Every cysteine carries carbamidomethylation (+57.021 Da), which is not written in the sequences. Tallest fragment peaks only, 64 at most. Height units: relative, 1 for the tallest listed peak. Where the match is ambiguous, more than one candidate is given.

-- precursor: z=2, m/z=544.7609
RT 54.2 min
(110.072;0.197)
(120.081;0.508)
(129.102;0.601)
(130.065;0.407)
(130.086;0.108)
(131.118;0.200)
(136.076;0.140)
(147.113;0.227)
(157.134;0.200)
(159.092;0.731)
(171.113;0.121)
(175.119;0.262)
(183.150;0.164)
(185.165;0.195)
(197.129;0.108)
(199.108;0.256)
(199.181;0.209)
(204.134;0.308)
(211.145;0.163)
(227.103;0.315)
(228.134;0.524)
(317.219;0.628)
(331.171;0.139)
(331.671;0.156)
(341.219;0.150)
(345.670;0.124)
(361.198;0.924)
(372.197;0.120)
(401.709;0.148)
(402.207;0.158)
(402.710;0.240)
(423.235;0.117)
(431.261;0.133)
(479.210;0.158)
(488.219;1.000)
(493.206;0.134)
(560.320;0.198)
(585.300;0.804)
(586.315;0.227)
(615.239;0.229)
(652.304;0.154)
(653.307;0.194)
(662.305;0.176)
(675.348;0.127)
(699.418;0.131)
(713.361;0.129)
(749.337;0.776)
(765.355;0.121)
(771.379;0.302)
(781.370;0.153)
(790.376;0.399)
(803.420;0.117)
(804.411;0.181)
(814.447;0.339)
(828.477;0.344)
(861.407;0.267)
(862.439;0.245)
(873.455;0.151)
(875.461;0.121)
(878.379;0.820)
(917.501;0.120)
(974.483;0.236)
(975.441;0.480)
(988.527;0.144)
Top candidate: LPESWDWR
Estimated confidence: firm
Mods: none
Molecular formula: C51H69N13O14
Backbone bonds with an ion: 6 of 7
Protein match: Dipeptidyl peptidase 1 (Ctsc, P97821)
Location: 230-237
Protein's organism: Mus musculus
Neutral mass: 1087.507 Da
Order not shown by the fragments: W5-D6
What each peak is:
159.092: imm(W)
175.119: y1
183.150: a2
211.145: b2
361.198: y2
479.210: y7-18^2
488.219: y7^2
615.239: internal-PESWD
662.305: y4
749.337: y5
878.379: y6
975.441: y7

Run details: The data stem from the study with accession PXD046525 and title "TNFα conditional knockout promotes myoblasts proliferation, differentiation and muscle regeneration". Source organism: Mus musculus. Nuclear/cytoplasmic protein kit extraction, sonication, acetone precipitation, trypsin digestion, DTT/IAA; nanoLC (EASY-nLC 1200, 25 cm C18, 90 min gradient) on Orbitrap Exploris 480 with FAIMS (-45/-65 V), DDA top-25 HCD. Sample conditions: material: primary myoblasts; genotype: floxed control (Tnf flox); time: 2 days differentiation; extract: cytoplasmic protein fraction. Digestion of the proteins employed trypsin. Fragmentation by HCD; spectra measured on Orbitrap Exploris 480.